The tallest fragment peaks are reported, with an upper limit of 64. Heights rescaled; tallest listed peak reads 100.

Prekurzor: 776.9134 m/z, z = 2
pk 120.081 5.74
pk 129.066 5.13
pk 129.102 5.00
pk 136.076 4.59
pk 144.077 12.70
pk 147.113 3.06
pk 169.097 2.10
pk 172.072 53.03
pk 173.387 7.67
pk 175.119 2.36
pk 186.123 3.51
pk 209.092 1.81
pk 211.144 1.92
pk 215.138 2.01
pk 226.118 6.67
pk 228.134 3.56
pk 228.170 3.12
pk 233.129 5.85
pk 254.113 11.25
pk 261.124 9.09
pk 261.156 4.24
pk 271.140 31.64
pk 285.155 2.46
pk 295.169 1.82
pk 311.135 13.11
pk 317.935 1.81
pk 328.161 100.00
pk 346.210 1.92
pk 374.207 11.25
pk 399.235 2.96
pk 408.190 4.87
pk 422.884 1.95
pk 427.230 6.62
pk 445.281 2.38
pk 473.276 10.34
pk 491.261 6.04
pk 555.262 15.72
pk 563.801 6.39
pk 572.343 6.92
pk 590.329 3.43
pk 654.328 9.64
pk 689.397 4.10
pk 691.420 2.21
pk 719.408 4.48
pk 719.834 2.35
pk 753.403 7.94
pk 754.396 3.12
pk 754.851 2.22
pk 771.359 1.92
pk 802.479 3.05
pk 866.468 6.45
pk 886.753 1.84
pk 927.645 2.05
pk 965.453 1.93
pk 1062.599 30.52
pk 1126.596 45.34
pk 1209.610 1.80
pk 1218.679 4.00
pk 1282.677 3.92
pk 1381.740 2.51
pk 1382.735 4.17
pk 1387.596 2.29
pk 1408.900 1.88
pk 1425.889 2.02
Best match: [Carbamyl]-QVGVPYIVVFM[Oxidation]NK [90%]
Elemental formula: C72H113N17O19S
Calculated mass: 1551.8119 Da
Error: +0.2 ppm
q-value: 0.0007
Identified fragments:
120.081: immonium F
129.102: y1-H2O
136.076: immonium Y
144.077: a1
147.113: y1
172.072: b1
233.129: PY-CO internal
254.113: b2-NH3
261.124: PY internal
261.156: y2
271.140: b2
311.135: b3-NH3
328.161: b3
346.210: VVF internal
374.207: PYI internal
399.235: a4
408.190: y3
427.230: b4
473.276: VPYI internal
491.261: y4-CH4SO
555.262: y4
563.801: y9(2+)
572.343: PYIVV internal
590.329: y5-CH4SO
654.328: y5
689.397: y6-CH4SO
719.408: PYIVVF internal
753.403: y6
802.479: y7-CH4SO
1062.599: y9-CH4SO
1126.596: y9
1282.677: y11

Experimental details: Conditions of this sample: organism: human gut microbiota; material: fecal microbes (stool). The peptides come from proteins digested with trypsin. How were the spectra acquired? On Orbitrap Fusion, using HCD.